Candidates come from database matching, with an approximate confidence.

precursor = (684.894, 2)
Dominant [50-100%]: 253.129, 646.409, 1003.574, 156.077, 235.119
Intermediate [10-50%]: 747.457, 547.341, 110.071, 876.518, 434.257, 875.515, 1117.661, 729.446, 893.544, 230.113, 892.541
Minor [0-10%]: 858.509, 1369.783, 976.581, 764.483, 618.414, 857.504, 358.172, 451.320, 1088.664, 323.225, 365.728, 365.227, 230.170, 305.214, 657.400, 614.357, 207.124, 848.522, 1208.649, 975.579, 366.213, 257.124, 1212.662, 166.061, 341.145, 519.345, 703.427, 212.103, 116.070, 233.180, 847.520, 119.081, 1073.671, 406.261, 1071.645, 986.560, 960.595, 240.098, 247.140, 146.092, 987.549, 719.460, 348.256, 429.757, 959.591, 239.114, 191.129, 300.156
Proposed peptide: [TMTpro]-ELVTQQLPH, firm, 99%
Elemental formula: C55[13C]7H102N14[15N]2O18 | Calculated monoisotopic mass: 1367.7734 Da | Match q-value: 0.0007 | Order taken from the database: none
Interpreted peaks: 110.071 (imm(H)) | 156.077 (y_1) | 212.103 (int TQ-H2O) | 230.113 (int TQ) | 235.119 (y_2-H2O) | 253.129 (y_2) | 257.124 (int QQ) | 305.214 (tag ion) | 358.172 (int TQQ) | 366.213 (y_3) | 406.261 (a_1) | 434.257 (b_1) | 519.345 (a_2) | 547.341 (b_2) | 618.414 (a_3) | 646.409 (b_3) | 719.460 (a_4) | 729.446 (b_4-H2O) | 747.457 (b_4) | 847.520 (a_5) | 857.504 (b_5-H2O) | 875.515 (b_5) | 975.579 (a_6) | 1003.574 (b_6)

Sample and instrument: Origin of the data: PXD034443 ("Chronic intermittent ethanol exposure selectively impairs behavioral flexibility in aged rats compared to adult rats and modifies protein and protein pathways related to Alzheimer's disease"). The analysed material came from Rattus norvegicus. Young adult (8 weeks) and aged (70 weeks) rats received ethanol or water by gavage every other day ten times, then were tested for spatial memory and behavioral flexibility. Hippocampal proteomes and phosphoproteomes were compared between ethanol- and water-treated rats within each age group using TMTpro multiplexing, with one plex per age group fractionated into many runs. Experimental condition: material: hippocampus; time: aged (70 weeks old at start); tmt mix: ethanol gavage and water gavage rats; fraction: 21. Digestion was done with trypsin. Analysis was carried out on Q Exactive HF.